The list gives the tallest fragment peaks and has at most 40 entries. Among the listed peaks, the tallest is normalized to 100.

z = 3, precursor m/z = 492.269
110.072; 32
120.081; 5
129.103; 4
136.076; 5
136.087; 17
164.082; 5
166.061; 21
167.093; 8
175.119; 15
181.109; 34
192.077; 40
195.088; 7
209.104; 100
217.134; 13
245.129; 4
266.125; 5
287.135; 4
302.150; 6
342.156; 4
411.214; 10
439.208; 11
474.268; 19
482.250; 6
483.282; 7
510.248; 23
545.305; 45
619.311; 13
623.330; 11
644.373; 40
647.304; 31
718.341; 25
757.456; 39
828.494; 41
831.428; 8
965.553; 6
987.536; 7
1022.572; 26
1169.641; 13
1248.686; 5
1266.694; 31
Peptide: AHPFGHALVAGIER, 0.99
Bond coverage: 10 of 13
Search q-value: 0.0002
Source protein: 60S ribosomal protein L27 (BJF96_g5048, A0A2J8EWI2)
Location: 34-47
Precursor neutral mass: 1473.785 Da
Annotation:
| m/z | ion |
|---|---|
| 110.07 | immonium H |
| 120.08 | immonium F |
| 167.09 | internal GH-CO |
| 175.12 | y1 |
| 181.11 | a2 |
| 195.09 | internal GH |
| 209.10 | b2 |
| 217.13 | internal PF-CO |
| 245.13 | internal PF |
| 266.13 | internal GHA |
| 287.14 | y2-NH3 |
| 302.15 | internal PFG |
| 342.16 | internal FGH |
| 439.21 | internal HPFG |
| 474.27 | y4 |
| 482.25 | a5 |
| 483.28 | y9²⁺ |
| 510.25 | b5 |
| 545.31 | y5 |
| 619.31 | a6 |
| 623.33 | internal PFGHAL |
| 644.37 | y6 |
| 647.30 | b6 |
| 718.34 | b7 |
| 757.46 | y7 |
| 828.49 | y8 |
| 831.43 | b8 |
| 965.55 | y9 |
| 1022.57 | y10 |
| 1169.64 | y11 |
| 1248.69 | y12-H2O |
| 1266.69 | y12 |

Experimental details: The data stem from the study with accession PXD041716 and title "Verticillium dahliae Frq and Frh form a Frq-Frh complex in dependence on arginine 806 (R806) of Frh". Taxon: Verticillium dahliae JR2. The sample: strain: JR2; material: mycelium; medium: simulated xylem medium; time: 2 days; extract: GFP pull-down eluate. Protease: trypsin. The spectra were recorded on Q Exactive HF. Fragment peaks have been charge-reduced to 1+ wherever their charge could be determined.